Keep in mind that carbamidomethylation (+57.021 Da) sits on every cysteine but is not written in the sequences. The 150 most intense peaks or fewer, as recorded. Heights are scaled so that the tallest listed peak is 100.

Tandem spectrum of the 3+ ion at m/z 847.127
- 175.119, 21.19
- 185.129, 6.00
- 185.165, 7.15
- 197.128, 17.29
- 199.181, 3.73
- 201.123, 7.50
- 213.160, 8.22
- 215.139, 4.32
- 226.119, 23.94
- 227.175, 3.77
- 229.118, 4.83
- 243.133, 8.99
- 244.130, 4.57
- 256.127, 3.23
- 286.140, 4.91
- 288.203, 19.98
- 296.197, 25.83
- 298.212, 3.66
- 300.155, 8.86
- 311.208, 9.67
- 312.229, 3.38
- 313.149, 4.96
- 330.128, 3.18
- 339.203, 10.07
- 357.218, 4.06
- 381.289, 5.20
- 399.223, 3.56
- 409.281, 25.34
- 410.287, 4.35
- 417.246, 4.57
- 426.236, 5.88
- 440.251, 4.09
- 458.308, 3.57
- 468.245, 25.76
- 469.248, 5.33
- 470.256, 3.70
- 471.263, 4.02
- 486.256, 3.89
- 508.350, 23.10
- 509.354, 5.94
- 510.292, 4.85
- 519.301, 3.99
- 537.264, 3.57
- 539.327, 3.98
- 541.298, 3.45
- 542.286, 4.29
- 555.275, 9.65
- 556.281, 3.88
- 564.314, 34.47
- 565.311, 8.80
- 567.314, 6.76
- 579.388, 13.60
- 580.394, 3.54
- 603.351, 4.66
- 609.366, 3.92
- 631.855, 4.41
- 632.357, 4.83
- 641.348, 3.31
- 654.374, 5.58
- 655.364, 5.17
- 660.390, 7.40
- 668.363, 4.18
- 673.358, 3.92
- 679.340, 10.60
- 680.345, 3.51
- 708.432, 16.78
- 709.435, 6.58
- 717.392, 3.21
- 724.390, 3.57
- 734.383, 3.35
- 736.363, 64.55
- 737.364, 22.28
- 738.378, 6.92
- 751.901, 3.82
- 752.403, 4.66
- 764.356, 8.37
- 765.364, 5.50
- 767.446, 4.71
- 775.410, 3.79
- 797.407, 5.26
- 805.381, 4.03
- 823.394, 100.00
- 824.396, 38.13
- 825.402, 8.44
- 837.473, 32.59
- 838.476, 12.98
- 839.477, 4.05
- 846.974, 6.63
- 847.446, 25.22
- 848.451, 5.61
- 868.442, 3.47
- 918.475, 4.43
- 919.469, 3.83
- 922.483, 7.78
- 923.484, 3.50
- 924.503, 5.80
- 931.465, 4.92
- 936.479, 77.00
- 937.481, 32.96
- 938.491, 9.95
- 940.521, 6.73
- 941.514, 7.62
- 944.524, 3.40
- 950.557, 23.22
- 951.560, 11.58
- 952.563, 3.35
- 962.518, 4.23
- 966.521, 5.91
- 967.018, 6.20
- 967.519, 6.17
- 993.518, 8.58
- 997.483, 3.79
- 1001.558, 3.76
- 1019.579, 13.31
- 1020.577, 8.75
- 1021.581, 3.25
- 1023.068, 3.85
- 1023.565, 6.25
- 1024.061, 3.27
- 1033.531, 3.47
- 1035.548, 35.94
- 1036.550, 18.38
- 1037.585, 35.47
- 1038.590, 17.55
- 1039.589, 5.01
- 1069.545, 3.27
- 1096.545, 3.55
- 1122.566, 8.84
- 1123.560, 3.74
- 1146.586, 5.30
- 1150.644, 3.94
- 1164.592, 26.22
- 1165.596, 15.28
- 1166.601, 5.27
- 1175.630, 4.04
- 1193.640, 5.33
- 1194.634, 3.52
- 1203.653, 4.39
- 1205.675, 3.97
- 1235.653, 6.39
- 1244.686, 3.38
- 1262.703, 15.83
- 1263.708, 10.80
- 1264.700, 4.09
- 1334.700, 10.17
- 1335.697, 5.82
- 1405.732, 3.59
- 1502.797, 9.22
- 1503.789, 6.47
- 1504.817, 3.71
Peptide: PVVLVAEELSPAGLEVLSGDFELR (prob. 99%)
Modifications: none; Calculated monoisotopic mass: 2538.3581 Da; Matched intensity: 74%; Bond coverage: 22 of 23; Source protein: D-3-phosphoglycerate dehydrogenase (serA, Q0RDI9); Location: 2-25; Neutral mass: 2538.359 Da
Fragment ions:
y1	175.119
y2	288.203
y3	417.246
y4	564.314
y5	679.340
y6	736.363
y7	823.394
y8	936.479
y9	1035.548
y10	1164.592
y12	1334.700
y13	1405.732
y14	1502.797
y14 2+	751.901
b2	197.128
b3	296.197
b4	409.281
b5	508.350
b6	579.388
b7	708.432
b8	837.473
b9	950.557
b10	1037.585
b12	1205.675
b13	1262.703
b15	1504.817
y7-H2O	805.381
y8-H2O	918.475
y10-H2O	1146.586
b10-H2O	1019.579
b13-H2O	1244.686
a4	381.289
internal VL-CO	185.165
internal LS	201.123
internal VL	213.160
internal EL-CO	215.139
internal PAG	226.119
internal EV	229.118
internal EL	243.133
internal SPA	256.127
internal VAE	300.155
internal VVL	312.229
internal SPAG	313.149
internal AEE	330.128
internal PAGL	339.203
internal GLEV	399.223
internal PAGLE	468.245
internal PAGLEV	567.314
b4 iso1	410.287
internal PAGLE iso1	469.248
b5 iso1	509.354
b6 iso1	580.394
y5 iso1	680.345
b7 iso1	709.435
y6 iso1	737.364
y14 2+ iso1	752.403
y7 iso1	824.396
y7 iso2	825.402
b8 iso1	838.476
b8 iso2	839.477
y8 iso1	937.481
y8 iso2	938.491
b9 iso1	951.560
b9 iso2	952.563
b10-H2O iso1	1020.577
b10-H2O iso2	1021.581
y9 iso1	1036.550
b10 iso1	1038.590
b10 iso2	1039.589
y10 iso1	1165.596
y10 iso2	1166.601
b13 iso1	1263.708
y12 iso1	1335.697
y14 iso1	1503.789

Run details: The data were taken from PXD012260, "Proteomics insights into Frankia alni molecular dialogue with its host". The analysed material came from Frankia alni ACN14a. Sample conditions: strain: ACN14a. Proteolysis: trypsin. Which instrument? Q Exactive.